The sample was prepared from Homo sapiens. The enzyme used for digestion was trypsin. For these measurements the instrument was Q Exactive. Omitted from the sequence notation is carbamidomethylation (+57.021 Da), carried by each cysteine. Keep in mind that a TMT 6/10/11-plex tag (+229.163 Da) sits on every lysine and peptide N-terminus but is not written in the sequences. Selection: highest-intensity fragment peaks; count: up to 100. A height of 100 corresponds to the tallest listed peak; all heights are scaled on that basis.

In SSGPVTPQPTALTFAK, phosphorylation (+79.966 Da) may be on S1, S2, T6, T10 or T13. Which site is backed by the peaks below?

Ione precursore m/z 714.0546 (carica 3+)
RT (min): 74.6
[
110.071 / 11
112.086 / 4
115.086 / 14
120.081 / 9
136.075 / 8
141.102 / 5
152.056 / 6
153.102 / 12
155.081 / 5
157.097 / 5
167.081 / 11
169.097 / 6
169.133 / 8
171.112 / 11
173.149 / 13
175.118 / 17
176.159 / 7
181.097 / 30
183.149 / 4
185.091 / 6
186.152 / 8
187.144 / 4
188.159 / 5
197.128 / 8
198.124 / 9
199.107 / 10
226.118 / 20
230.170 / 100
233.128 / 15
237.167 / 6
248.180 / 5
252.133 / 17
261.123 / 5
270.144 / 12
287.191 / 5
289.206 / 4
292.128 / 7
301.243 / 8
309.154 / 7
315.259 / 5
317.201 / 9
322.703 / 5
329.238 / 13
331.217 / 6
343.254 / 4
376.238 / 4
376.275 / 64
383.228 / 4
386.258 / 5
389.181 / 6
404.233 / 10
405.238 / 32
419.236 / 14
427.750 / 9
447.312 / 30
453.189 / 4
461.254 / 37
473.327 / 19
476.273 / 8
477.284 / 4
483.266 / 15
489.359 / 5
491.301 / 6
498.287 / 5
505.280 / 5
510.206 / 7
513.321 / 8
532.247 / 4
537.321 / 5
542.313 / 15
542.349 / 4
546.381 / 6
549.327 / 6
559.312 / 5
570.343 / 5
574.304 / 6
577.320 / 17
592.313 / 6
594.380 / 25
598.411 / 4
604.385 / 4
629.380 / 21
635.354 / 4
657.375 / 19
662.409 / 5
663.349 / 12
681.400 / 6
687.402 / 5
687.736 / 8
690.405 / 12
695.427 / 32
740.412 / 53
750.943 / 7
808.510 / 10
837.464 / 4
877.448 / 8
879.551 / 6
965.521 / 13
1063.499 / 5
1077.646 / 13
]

The modification is assigned to T6: SSGPVT[Phospho]PQPTALTFAK. The evidence from b2 at 404.233, b3 at 461.254 and b5 at 657.375 fits T6 and not S2. There is a fit between b8 at 1063.499 and y8 at 1077.646 and T6, and none between b8 at 1063.499 and y8 at 1077.646 and T10. On the basis of b2 at 404.233, b3 at 461.254 and b5 at 657.375, the site that fits is T6, not S1.

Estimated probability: 0.99
Assigned peaks: intact tag (230.170) | y1 (376.275) | b6-H3PO4 (740.412) | b3 (461.254) | y4 (695.427) | y2 (447.312) | y3 (594.380) | a5 (629.380) | b5 (657.375) | internal PTA-H2O (252.133) | y8 (1077.646) | b8-H3PO4 (965.521) | internal PTA (270.144) | y5 (808.510) | b2 (404.233) | immonium F (120.081) | b1 (317.201) | y6 (879.551) | b8 (1063.499) | internal PTAL (383.228) | b7-H3PO4 (837.464) | a1 (289.206) | a2 (376.238)